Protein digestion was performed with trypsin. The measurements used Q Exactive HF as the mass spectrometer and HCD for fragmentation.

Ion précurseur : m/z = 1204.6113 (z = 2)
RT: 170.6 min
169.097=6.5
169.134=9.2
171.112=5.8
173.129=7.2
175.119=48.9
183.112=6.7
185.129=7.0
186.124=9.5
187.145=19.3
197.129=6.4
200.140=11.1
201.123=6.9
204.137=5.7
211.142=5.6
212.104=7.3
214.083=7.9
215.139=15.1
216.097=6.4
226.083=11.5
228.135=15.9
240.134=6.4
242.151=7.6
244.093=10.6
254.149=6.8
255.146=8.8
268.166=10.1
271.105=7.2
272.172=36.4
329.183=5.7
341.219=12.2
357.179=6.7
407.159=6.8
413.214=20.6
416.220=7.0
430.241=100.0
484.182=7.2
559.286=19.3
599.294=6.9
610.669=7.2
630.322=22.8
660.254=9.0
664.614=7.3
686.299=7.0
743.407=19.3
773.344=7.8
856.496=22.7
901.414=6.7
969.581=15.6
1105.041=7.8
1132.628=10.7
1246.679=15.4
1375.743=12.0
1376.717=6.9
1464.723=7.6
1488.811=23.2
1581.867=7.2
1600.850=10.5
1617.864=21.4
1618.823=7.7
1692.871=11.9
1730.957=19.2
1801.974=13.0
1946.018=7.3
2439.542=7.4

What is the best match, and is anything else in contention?
SGGSSSGSALQ(deam)LENYLLLAEPSAR
Reliability: 0.99

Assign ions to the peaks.
175.119 y1; 185.129 int. AL; 216.097 int. GSA; 226.083 int. EN-H2O; 244.093 int. EN; 271.105 b4-H2O; 329.183 int. GSAL; 357.179 int. LEN; 407.159 int. ENY; 413.214 y4-NH3; 430.241 y4; 559.286 y5; 630.322 y6; 660.254 b9-H2O; 743.407 y7; 773.344 b10-H2O; 856.496 y8; 969.581 y9; 1132.628 y10; 1246.679 y11; 1375.743 y12; 1488.811 y13; 1600.850 y14-NH3; 1617.864 y14; 1730.957 y15; 1801.974 y16; 1946.018 y18